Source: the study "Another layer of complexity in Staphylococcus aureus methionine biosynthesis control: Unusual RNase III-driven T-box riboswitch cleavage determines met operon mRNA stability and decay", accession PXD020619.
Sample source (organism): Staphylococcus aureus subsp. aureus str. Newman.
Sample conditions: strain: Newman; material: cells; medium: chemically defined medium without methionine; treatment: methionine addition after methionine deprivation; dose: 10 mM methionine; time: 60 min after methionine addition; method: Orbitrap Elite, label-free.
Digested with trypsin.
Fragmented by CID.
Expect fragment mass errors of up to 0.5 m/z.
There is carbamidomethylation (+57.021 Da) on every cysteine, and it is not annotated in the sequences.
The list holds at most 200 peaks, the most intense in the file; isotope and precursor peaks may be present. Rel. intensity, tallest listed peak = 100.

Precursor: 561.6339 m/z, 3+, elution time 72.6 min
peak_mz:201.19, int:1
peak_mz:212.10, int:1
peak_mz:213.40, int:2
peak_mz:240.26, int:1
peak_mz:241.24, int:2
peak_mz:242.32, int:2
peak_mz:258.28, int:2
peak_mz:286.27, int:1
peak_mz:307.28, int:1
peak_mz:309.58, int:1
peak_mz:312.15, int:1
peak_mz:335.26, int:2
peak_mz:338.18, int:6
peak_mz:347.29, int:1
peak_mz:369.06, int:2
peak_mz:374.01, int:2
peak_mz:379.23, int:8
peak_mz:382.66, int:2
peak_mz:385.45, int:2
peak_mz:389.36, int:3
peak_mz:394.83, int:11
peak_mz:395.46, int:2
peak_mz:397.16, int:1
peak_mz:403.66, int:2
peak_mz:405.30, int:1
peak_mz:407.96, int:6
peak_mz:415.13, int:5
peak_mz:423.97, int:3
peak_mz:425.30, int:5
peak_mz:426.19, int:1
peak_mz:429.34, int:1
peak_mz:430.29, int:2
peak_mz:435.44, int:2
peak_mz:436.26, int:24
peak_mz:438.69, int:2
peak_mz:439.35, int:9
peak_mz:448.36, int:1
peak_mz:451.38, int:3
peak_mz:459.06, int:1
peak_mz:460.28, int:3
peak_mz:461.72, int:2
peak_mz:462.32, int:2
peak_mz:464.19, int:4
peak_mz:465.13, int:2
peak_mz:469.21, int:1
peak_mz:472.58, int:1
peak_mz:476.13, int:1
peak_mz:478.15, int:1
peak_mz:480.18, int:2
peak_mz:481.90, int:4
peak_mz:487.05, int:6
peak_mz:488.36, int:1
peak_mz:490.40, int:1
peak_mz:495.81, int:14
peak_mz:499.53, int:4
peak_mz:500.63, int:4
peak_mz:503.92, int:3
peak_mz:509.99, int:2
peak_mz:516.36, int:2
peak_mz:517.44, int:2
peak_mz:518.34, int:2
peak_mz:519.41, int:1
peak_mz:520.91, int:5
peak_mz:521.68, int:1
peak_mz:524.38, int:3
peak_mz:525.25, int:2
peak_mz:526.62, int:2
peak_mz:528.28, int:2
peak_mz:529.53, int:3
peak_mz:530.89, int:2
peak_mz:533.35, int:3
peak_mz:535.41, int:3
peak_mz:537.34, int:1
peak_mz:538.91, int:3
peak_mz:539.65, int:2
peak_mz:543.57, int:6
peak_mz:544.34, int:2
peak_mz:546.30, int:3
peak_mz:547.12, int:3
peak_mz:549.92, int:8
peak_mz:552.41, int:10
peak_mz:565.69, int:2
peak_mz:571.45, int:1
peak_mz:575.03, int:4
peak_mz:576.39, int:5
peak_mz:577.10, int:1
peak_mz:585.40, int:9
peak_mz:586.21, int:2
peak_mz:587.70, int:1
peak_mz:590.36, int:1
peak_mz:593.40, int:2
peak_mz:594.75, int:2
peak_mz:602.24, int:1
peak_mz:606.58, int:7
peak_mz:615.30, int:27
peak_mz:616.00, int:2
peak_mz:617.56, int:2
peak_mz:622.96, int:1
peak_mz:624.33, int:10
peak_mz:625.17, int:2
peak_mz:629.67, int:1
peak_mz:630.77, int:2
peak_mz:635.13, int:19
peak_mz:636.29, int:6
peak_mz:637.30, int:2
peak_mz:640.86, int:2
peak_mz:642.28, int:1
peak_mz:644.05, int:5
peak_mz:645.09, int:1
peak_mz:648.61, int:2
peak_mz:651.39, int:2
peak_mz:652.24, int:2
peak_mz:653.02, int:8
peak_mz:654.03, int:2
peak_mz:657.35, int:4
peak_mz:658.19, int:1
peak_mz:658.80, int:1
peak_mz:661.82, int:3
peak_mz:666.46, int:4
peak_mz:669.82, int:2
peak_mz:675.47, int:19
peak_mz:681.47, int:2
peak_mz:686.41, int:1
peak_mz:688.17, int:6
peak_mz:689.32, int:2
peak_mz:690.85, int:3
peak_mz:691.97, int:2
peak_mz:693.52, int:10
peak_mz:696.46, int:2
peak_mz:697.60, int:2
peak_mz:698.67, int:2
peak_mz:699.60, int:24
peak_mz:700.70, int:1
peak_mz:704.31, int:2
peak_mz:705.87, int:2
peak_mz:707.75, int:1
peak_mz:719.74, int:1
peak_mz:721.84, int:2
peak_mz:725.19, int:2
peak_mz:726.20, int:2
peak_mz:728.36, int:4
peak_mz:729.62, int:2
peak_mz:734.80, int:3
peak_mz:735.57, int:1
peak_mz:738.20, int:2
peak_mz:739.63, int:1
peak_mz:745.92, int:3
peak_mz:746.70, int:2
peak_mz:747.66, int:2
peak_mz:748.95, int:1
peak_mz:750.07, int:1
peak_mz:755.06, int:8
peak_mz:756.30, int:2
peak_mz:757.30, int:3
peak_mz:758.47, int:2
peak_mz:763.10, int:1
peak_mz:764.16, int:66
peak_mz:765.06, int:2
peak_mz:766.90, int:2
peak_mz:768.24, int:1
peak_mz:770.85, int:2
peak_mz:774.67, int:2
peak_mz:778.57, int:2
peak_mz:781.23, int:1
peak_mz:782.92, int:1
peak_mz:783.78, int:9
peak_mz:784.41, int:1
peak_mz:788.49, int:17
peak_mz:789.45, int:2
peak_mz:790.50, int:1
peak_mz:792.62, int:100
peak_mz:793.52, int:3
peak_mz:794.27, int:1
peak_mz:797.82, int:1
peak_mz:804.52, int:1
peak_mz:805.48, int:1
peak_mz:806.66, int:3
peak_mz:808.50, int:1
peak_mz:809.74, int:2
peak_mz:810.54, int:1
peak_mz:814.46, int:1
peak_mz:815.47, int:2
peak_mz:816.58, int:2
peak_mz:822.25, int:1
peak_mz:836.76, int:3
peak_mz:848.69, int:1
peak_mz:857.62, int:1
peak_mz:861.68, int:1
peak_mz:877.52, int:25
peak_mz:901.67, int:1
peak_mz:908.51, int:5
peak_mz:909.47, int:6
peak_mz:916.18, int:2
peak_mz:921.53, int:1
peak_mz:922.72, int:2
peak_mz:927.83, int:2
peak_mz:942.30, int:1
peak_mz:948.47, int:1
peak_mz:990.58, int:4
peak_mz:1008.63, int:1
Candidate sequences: {"AANKDTYILGTVGGFR": "99%"}
Monoisotopic mass: 1681.8788 Da
Explained intensity: 31%
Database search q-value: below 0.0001
Protein match: 5-methyltetrahydrofolate-homocysteine methyltransferase (metH, A0A0H3KAS5)
Residues: 93-108
Precursor neutral mass: 1681.880 Da
Marked peaks: b7 (764.16), b12-H2O(2+) (615.30), b8 (877.52), y4 (436.26), y7-H2O (675.47), y8-H2O (788.49), b9(2+) (495.81), y8-H2O(2+) (394.83), b12(2+) (624.33), y7 (693.52), b8(2+) (439.35), b13(2+) (653.02), y3 (379.23), b9 (990.58), y5 (535.41), b7 M+1 (765.06), y8-H2O M+1 (789.45)